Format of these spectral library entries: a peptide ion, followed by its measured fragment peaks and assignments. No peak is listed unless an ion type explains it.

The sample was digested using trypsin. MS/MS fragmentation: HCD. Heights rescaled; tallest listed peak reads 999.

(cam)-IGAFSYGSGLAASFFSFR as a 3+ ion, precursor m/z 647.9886
mz=136.075 | rel=748 | ann=Imm-Y
mz=143.117 | rel=999 | ann=a1
mz=157.132 | rel=81 | ann=internal LA-CO
mz=158.091 | rel=129 | ann=y1-NH3
mz=159.076 | rel=77 | ann=internal AS
mz=171.111 | rel=136 | ann=b1
mz=175.118 | rel=458 | ann=y1
mz=185.126 | rel=113 | ann=internal LA
mz=200.138 | rel=638 | ann=a2
mz=207.111 | rel=313 | ann=internal FS-CO
mz=228.132 | rel=640 | ann=b2
mz=235.106 | rel=225 | ann=internal FS
mz=240.132 | rel=124 | ann=internal SGL-H2O
mz=242.148 | rel=82 | ann=internal GLA
mz=258.142 | rel=90 | ann=internal SGL
mz=267.147 | rel=100 | ann=internal FF-CO
mz=295.139 | rel=79 | ann=internal FF
mz=299.169 | rel=678 | ann=b3
mz=305.159 | rel=150 | ann=y2-NH3
mz=322.184 | rel=160 | ann=y2
mz=392.190 | rel=90 | ann=y3-NH3
mz=409.215 | rel=289 | ann=y3
mz=418.244 | rel=92 | ann=a4
mz=446.236 | rel=285 | ann=b4
mz=515.258 | rel=380 | ann=b5-H2O
mz=533.267 | rel=212 | ann=b5
mz=539.258 | rel=60 | ann=y4-NH3
mz=556.284 | rel=594 | ann=y4
mz=678.316 | rel=155 | ann=b6-H2O
mz=703.349 | rel=413 | ann=y5
mz=790.382 | rel=701 | ann=y6
mz=861.417 | rel=762 | ann=y7
mz=879.398 | rel=276 | ann=b9-H2O
mz=897.395 | rel=154 | ann=b9
mz=932.454 | rel=589 | ann=y8
ID confidence: 90%